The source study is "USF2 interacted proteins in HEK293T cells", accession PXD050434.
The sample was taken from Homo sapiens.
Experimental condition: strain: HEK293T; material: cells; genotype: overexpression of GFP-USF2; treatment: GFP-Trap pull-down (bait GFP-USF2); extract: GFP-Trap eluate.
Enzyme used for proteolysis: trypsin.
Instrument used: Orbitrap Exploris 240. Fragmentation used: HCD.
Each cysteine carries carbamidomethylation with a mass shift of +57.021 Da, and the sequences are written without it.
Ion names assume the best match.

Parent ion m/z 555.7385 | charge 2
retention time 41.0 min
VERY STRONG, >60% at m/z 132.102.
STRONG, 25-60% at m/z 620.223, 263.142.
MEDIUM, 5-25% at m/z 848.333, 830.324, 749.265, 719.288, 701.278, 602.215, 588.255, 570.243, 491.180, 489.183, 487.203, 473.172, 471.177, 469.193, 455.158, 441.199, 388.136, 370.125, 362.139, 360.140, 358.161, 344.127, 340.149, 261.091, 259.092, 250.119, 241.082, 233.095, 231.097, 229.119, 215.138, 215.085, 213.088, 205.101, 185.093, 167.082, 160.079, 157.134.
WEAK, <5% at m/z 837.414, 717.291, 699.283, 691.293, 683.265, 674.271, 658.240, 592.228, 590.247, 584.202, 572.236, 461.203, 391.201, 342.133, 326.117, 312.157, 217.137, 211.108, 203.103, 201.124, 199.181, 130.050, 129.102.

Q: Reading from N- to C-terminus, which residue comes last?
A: L/I = leucine or isoleucine.

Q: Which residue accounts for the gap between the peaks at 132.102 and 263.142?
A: The two peaks differ by 131.040; this matches methionine (M), residue mass 131.040.

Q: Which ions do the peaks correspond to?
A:
132.10 y1
263.14 y2
620.22 b5
259.09 int(EE)
233.10 b2
360.14 int(TEE)
229.12 int(EV)
388.14 int(EEE)
344.13 b3-H2O
491.18 b4
489.18 int(TEEE)
719.29 b6
241.08 int(EE-H2O)
602.22 b5-H2O
231.10 int(TE)
473.17 b4-H2O
370.13 int(EEE-H2O)
215.09 b2-H2O
358.16 int(EEV)
701.28 b6-H2O
362.14 b3
205.10 a2
340.15 int(EEV-H2O)
261.09 int(EM)
487.20 int(EEEV)
213.09 int(TE-H2O)
830.32 b7-H2O
848.33 b7
201.12 int(EV-CO)
691.29 a6
211.11 int(EV-H2O)
203.10 int(TE-CO)
592.23 a5

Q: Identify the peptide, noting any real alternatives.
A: MTEEEVEML
Certainty: confident, 99%